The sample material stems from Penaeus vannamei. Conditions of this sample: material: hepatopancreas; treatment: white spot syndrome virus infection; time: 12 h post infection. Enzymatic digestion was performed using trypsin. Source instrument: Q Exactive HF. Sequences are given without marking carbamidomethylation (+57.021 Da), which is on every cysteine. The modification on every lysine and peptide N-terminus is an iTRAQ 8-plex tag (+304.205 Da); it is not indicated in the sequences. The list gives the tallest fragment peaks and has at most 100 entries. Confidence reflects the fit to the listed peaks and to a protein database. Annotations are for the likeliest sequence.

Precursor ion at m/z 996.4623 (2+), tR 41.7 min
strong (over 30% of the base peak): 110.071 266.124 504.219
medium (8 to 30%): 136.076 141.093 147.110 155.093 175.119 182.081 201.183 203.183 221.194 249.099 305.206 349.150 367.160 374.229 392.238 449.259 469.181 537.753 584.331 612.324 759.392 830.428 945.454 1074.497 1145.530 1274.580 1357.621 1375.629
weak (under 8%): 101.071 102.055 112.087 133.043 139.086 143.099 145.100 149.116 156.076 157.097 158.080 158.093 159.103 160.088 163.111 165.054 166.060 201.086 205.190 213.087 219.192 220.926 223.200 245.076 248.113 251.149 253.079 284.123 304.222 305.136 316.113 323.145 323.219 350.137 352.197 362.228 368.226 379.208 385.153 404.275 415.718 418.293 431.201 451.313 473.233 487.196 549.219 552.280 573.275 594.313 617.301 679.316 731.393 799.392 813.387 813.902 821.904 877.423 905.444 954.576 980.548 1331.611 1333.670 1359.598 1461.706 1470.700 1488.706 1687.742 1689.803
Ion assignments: 182.081 y1+, 367.160 y3+, 504.219 y4+, 617.301 y5+, 392.238 b1+, 449.259 b2+, 612.324 b3+, 759.392 b4+, 830.428 b5+, 945.454 b6+, 1074.497 b7+, 1145.530 b8+, 1274.580 b9+, 1375.629 b10+, 1488.706 b11+, 813.387 b12++, 877.423 b13++, 349.150 y3-H2O+, 350.137 y3-NH3+, 487.196 y4-NH3+, 594.313 b3-H2O+, 1357.621 b10-H2O+, 1470.700 b11-H2O+, 584.331 a3+, 731.393 a4+, 201.086 internal EA, 245.076 internal DE, 251.149 internal IH, 266.124 internal HQ, 316.113 internal ADE, 323.145 internal HQG, 352.197 internal TIH, 379.208 internal IHQ, 101.071 Imm-Q, 102.055 Imm-E, 110.071 Imm-H, 136.076 Imm-Y
Assignment: SGYFADEAETIHQGY
Reliability: 0.99
Mods: only the fixed ones
Elemental formula: C82[13C]7H126N21[15N]O30
Calculated monoisotopic mass: 1990.9215 Da
Precursor error: -5.8 ppm
Intensity explained: 58%
Bond coverage: 14 of 14